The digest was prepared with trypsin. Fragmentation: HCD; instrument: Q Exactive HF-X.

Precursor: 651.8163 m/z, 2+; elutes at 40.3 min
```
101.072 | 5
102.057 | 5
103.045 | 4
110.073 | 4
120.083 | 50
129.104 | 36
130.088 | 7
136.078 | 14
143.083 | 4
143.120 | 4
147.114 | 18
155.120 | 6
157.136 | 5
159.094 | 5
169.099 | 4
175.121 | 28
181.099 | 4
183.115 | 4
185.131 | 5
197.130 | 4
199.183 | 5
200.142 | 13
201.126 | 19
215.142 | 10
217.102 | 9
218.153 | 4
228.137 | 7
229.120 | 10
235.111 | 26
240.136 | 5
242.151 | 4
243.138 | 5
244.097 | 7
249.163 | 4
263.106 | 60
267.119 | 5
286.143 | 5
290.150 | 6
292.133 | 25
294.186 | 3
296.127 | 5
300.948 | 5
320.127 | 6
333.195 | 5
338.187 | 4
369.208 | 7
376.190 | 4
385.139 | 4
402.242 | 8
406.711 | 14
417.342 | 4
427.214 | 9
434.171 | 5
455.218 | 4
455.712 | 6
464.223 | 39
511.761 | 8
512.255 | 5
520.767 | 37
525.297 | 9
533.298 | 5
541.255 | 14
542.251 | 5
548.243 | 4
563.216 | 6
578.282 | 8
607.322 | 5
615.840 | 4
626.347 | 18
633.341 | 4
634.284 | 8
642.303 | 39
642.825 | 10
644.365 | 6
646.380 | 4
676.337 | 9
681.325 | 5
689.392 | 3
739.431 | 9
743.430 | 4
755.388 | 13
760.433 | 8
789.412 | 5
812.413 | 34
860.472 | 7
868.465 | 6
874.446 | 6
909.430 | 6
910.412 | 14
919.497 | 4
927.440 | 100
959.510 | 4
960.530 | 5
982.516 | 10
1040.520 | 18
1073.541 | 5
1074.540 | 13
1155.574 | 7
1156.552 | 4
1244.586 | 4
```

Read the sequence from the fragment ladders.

The precursor's neutral mass is 1301.618 Da, given m/z 651.8163 and charge 2+.

y ladder from the C-terminus, baseline water + proton = 19.018:
y1 175.121: +156.103 = R
y2 290.150: +115.029 = D
y3 427.214: +137.064 = H
y4 541.255: +114.041 = N
y5 642.303: +101.048 = T
y6 755.388: +113.085 = L/I
y7 812.413: +57.025 = G
y8 927.440: +115.027 = a gap consistent with D
y9 1040.520: +113.080 = L/I
Interval from the last y ion to the full peptide (MH+): 262.11 = possibly D + F (order not shown)

b series from the N-terminal end, starting value H+ (1.007):
b2 263.106: +262.099 = possibly D + F, or M + M (order not shown)
b3 376.190: +113.084 = L/I
b5 548.243: +172.053 = possibly D + G (order not shown)

Result: {262.099}L{115.027}GLTNHDR, incomplete where a mass is shown. L = Leu or Ile.

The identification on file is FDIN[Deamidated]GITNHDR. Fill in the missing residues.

262.099: FD, 262.095 by calculation
115.027: N[Deamidated], 115.027 by calculation
Peptide mass: 1301.600 Da (calculated).

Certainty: 99%
Matched peaks: 110.073 imm H | 120.083 imm F | 175.121 y1 | 197.130 int. IT-H2O | 201.126 int. DI-CO | 215.142 int. IT | 229.120 int. DI | 235.111 a2 | 263.106 b2 | 286.143 int. IN[Deamidated]G | 290.150 y2 | 376.190 b3 | 406.711 y7 2+ | 427.214 y3 | 455.218 y8-H2O 2+ | 455.712 y8-NH3 2+ | 464.223 y8 2+ | 511.761 y9-H2O 2+ | 512.255 y9-NH3 2+ | 520.767 y9 2+ | 541.255 y4 | 548.243 b5 | 578.282 y10 2+ | 642.303 y5 | 755.388 y6 | 812.413 y7 | 909.430 y8-H2O | 910.412 y8-NH3 | 927.440 y8 | 1040.520 y9